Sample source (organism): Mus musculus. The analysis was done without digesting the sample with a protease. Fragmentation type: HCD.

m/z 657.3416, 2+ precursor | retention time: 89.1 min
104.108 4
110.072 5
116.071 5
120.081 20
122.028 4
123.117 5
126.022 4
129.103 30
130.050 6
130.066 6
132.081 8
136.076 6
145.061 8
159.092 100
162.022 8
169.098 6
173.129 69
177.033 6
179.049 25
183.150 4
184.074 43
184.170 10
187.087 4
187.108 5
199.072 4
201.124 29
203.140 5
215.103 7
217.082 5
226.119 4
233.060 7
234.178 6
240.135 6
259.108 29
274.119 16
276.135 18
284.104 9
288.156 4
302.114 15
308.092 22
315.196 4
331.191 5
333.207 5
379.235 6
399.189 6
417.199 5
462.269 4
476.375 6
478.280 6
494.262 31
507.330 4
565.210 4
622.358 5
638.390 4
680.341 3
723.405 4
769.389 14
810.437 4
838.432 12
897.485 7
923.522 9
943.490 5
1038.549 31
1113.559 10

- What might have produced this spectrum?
  SLSEKPPAIDWA 0.99

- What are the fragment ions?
  159.092 is imm. W, 169.098 is internal-PA, 173.129 is a2, 199.072 is internal-SE-H2O, 201.124 is b2, 217.082 is internal-SE, 274.119 is internal-DW-CO, 276.135 is y2, 288.156 is b3, 302.114 is internal-DW, 379.235 is internal-PPAI, 399.189 is b4-H2O, 417.199 is b4, 462.269 is b9(2+), 494.262 is internal-PPAID, 680.341 is internal-PPAIDW, 769.389 is y7, 810.437 is b8, 897.485 is y8, 923.522 is b9, 1038.549 is b10, 1113.559 is y10

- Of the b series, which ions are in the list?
  b2, b3, b4, b8, b9 and b10.

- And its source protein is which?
  ATP synthase peripheral stalk subunit d, mitochondrial (Atp5pd, Q9DCX2), residues 44 to 55.

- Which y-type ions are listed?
  y2, y7, y8 and y10.